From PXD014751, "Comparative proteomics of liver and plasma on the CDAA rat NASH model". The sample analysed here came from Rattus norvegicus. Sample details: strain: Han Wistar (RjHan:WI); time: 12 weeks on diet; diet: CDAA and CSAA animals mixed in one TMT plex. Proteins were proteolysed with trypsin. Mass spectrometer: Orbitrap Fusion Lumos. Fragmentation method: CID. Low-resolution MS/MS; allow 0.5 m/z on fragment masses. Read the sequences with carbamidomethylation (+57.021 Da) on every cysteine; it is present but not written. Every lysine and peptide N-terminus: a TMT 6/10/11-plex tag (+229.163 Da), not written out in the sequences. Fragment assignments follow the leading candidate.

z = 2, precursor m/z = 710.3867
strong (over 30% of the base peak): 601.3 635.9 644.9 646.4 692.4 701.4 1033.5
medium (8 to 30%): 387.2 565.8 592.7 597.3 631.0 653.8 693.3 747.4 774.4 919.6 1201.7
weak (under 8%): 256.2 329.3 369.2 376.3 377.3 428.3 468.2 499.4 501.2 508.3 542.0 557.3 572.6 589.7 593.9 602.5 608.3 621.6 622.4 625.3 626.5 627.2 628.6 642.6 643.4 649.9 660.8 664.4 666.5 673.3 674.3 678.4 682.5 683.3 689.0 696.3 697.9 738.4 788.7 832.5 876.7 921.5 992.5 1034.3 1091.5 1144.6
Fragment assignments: 387.2 -> y4; 501.2 -> y5 +N; 673.3 -> y7 +GD; 774.4 -> y8 +T; 921.5 -> y9 +F; 992.5 -> y10 +A; 1091.5 -> y11 +V; 329.3 -> b1 +V; 428.3 -> b2 +V; 499.4 -> b3 +A; 646.4 -> b4 +F; 747.4 -> b5 +T; 919.6 -> b7 +GD; 1033.5 -> b8 +N; 1201.7 -> b10 +PA; 369.2 -> y4-H2O; 701.4 -> precursor-H2O 2+
Hits:
1. VVAFTGDNPASL | 0.99
Mods: only the fixed ones | Elemental formula: C61[13C]4H103N14[15N]O20 | Precursor mass error: -1.4 ppm | Explained intensity: 33% | Bond coverage: 8 of 11 | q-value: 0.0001 | Species: Rattus norvegicus | Precursor neutral mass: 1418.759 Da | Order not fixed by the main ion series: G6-D7, P9-A10, S11-L12